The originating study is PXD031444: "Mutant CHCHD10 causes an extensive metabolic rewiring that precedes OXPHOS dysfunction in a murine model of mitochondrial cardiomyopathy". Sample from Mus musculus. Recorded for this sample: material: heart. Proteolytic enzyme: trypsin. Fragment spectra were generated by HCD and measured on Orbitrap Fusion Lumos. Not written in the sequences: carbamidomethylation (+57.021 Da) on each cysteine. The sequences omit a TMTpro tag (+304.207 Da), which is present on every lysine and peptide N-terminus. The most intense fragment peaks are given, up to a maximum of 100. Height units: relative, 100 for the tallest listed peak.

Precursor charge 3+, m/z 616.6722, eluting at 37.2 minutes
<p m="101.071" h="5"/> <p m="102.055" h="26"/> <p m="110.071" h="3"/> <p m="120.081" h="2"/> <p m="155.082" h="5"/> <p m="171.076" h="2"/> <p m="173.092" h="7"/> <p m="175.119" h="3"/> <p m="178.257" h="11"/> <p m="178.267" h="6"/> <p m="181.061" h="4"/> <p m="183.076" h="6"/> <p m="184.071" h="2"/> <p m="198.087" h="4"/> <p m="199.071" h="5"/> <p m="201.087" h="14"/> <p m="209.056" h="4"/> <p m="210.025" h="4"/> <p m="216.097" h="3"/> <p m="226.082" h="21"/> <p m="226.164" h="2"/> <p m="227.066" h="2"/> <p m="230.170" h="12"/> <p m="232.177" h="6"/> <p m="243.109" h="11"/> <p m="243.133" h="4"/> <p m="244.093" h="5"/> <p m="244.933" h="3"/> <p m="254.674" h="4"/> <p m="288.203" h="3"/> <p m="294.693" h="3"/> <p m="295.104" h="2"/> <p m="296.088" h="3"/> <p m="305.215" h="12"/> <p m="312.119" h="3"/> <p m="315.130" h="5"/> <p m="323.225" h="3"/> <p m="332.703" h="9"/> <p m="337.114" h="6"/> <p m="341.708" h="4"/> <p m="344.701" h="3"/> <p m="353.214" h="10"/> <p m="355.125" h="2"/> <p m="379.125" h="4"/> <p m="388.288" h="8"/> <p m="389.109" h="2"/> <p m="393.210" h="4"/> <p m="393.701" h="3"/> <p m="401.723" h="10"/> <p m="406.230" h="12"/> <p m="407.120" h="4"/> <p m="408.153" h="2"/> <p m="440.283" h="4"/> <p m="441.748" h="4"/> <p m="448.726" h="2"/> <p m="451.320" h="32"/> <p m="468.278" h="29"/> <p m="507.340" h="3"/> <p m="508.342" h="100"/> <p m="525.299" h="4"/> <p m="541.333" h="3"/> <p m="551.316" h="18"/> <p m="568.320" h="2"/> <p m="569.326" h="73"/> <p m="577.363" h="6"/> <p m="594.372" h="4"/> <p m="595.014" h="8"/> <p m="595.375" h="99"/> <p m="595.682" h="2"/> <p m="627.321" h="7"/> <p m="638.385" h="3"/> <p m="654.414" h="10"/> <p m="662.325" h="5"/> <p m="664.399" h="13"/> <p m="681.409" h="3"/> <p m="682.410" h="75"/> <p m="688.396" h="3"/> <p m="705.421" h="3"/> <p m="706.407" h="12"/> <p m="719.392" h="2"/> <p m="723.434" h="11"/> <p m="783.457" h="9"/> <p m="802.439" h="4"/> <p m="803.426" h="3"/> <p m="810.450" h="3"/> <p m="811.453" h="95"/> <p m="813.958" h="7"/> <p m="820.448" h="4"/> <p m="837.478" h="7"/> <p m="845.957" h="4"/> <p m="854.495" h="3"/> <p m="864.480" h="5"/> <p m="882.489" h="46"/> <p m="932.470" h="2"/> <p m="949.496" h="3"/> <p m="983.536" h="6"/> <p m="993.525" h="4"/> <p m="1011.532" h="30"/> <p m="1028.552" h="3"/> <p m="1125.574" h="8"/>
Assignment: YTIEAENQSGK (99%)
Mods: only the fixed ones
Chemical formula: C68[13C]14H132N16[15N]4O27
Monoisotopic mass: 1846.9922 Da
Precursor error: +1.4 ppm
Share of listed intensity explained: 78%
Protein match: Titin (Ttn, A2ASS6)
Precursor neutral mass: 1846.995 Da
Residues the ladder does not order: none
Peak assignments: {"immonium Q": 101.071, "immonium E": 102.055, "internal EA-CO": 173.092, "internal EA-H2O": 183.076, "internal QS-H2O": 198.087, "internal EA": 201.087, "internal QS": 216.097, "internal EN-H2O": 226.082, "y1^2+": 226.164, "internal NQ": 243.109, "internal IE": 243.133, "internal EN": 244.093, "y2^2+": 254.674, "tag ion": 305.215, "internal AEN": 315.130, "y4-H2O^2+": 353.214, "a1": 440.283, "y1": 451.320, "b1": 468.278, "y2": 508.342, "a2": 541.333, "b2-H2O": 551.316, "b2": 569.326, "y3-H2O": 577.363, "y3": 595.375, "a3": 654.414, "b3-H2O": 664.399, "b3": 682.410, "y4-H2O": 705.421, "y4-NH3": 706.407, "y4": 723.434, "a4": 783.457, "b4": 811.453, "y5-NH3": 820.448, "y5": 837.478, "a5": 854.495, "b5-H2O": 864.480, "b5": 882.489, "y6-NH3": 949.496, "a6": 983.536, "b6-H2O": 993.525, "b6": 1011.532, "b7": 1125.574}